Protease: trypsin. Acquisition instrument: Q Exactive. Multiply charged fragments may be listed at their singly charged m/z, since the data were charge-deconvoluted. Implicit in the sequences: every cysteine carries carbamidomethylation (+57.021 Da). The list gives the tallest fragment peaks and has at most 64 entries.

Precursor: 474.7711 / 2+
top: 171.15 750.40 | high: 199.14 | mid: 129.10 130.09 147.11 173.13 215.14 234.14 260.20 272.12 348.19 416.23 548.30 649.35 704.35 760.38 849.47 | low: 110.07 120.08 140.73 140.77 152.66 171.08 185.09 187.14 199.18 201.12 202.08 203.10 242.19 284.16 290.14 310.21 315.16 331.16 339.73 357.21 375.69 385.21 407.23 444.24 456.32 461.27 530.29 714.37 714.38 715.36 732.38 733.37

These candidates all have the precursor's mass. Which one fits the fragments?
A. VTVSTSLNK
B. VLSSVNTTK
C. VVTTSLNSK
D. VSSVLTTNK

VVTTSLNSK, choice C.

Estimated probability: 0.99
Marked peaks:
- 129.10: y1-H2O
- 130.09: y1-NH3
- 147.11: y1
- 171.15: a2
- 173.13: internal-VT-CO
- 185.09: internal-TT-H2O
- 199.14: b2
- 201.12: internal-VT
- 202.08: internal-NS
- 203.10: internal-TT
- 234.14: y2
- 272.12: internal-TTS-H2O
- 290.14: internal-TTS
- 315.16: internal-SLN
- 331.16: y3-NH3
- 348.19: y3
- 416.23: y8-H2O++
- 444.24: y4-NH3
- 461.27: y4
- 530.29: y5-H2O
- 548.30: y5
- 649.35: y6
- 732.38: y7-H2O
- 733.37: y7-NH3
- 750.40: y7
- 849.47: y8